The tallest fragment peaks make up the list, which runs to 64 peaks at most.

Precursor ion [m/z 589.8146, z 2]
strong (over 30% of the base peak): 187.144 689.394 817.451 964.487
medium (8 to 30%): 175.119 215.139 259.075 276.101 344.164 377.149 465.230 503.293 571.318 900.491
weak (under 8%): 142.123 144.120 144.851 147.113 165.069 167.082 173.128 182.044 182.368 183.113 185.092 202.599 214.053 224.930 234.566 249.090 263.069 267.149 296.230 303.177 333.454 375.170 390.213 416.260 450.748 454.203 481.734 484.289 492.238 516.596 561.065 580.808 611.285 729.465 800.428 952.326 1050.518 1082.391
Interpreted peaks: {"175.119": "y1", "303.177": "y2", "416.260": "y3", "503.293": "y4", "689.394": "y6", "817.451": "y7", "964.487": "y8", "215.139": "b2", "800.428": "y7-NH3", "900.491": "y8-CH4SO", "344.164": "b3-H2O", "187.144": "a2", "580.808": "prec-H2O²⁺", "249.090": "internal TM[Oxidation]", "276.101": "internal M[Oxidation]Q", "375.170": "internal M[Oxidation]QV", "377.149": "internal TM[Oxidation]Q"}
Likeliest peptide: LTM[Oxidation]QVSSLQR
Confidence in the match: 99%
Modified residues: oxidation on M3
Intensity explained: 72%
Backbone bonds with an ion: 7 of 9
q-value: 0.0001
Protein match: Protein DEK (Dek, Q7TNV0)
Position in protein: 70-79
Species: Mus musculus
Neutral mass: 1177.615 Da
Residues whose order the peaks leave open: L1-T2, V5-S6

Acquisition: In terms of species, the sample is from Mus musculus. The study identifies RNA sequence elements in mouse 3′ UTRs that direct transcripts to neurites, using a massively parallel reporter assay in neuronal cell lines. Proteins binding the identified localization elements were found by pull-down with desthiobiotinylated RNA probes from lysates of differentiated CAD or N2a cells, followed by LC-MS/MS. Experimental condition: material: RNA pull-down eluate from differentiated neuronal cell lysate; extract: desthiobiotinylated RNA affinity purification. Digest: trypsin. These spectra were measured on Q Exactive HF. Charge deconvolution was applied to those fragments whose charge was readable.